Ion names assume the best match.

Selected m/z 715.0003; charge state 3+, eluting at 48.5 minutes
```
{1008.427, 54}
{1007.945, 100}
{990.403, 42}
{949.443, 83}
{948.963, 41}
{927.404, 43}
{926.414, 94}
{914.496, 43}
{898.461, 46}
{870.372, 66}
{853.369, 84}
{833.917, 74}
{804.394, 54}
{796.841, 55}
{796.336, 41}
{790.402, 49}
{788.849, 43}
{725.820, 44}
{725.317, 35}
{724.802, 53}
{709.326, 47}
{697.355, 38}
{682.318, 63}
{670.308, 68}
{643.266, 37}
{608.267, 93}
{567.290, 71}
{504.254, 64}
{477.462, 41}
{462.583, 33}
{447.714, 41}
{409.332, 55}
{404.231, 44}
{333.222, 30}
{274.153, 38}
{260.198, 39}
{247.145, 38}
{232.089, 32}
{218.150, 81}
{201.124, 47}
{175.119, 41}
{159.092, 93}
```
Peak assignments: 218.150: y2, 404.231: y3, 567.290: y4, 682.318: y5, 670.308: y11^2, 796.336: y13^2, 926.414: y15^2, 1007.945: y16^2, 804.394: b6, 788.849: b13^2, 870.372: b14^2, 201.124: y2-NH3, 274.153: b2-H2O, 709.326: parent-NH3^3, 159.092: imm(W), 796.841: y13^2 13C
Interpretation: KYFLHDDRDDGVDYWAK (99%)
Mods: none
Chemical formula: C98H135N25O30
Intensity explained: 44%
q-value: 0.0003
Protein match: Bcl-2-associated transcription factor 1 (Bclaf1, Q8K019)
Protein positions: 844-860
Protein's organism: Mus musculus
Neutral mass: 2141.979 Da
Stretches of unproven order: F3-L4, H5-D6, D7-V12, A16-K17

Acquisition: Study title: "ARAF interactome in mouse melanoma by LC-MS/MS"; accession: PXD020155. Species sampled: Mus musculus. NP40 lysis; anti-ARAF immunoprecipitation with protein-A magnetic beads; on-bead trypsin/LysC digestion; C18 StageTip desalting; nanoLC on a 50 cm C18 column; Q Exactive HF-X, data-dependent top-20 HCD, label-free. Sample conditions: strain: NRAS-mutated mouse melanoma cells; material: cultured melanoma cells; medium: HAM F-12 with 10% fetal bovine serum; extract: anti-ARAF immunoprecipitation, on-bead tryptic digest. Protein cleavage by trypsin. The instrument in this experiment was Q Exactive HF-X; ions were fragmented by HCD.